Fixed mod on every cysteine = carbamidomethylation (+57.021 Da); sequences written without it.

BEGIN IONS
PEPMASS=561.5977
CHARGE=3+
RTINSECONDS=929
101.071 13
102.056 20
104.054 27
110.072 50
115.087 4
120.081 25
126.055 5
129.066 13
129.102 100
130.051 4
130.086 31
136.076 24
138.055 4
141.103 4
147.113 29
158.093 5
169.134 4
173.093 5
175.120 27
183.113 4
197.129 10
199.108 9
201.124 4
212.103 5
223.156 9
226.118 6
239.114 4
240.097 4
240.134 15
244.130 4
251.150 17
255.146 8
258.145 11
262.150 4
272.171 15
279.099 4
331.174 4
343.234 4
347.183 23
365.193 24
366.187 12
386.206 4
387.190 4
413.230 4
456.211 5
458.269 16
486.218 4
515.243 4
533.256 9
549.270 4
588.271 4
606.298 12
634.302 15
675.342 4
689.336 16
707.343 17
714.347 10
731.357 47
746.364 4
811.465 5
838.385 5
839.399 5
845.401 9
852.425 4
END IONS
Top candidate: HLNPSGTMNPTEQEK (prob. 0.99)
Formula: C69H111N21O26S
Monoisotopic mass: 1681.7730 Da
Error: -1.0 ppm
Bonds covered: 9 of 14
From protein: Ninein (NIN, Q8N4C6)
Residues: 1891-1905
Measured neutral mass: 1681.771 Da
Residues the ladder does not order: H1-L2, P4-G6, E12-E14
Peak annotations: 147.113 -> y1, 533.256 -> y4, 634.302 -> y5, 731.357 -> y6, 845.401 -> y7, 251.150 -> b2, 365.193 -> b3, 606.298 -> b6, 707.343 -> b7, 838.385 -> b8, 129.102 -> y1-H2O, 130.086 -> y1-NH3, 258.145 -> y2-H2O, 386.206 -> y3-H2O, 387.190 -> y3-NH3, 515.243 -> y4-H2O, 347.183 -> b3-H2O, 689.336 -> b7-H2O, 223.156 -> a2, 199.108 -> int. PT, 212.103 -> int. NP, 456.211 -> int. PTEQ, 101.071 -> immonium Q, 102.056 -> immonium E, 104.054 -> immonium M, 110.072 -> immonium H

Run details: The sample analysed here came from Homo sapiens. Sample details: material: purified centrosomes; extract: centrosome fraction; method: nanoLC-MS/MS, Q Exactive. Proteins were proteolysed with trypsin. Which fragmentation method? HCD.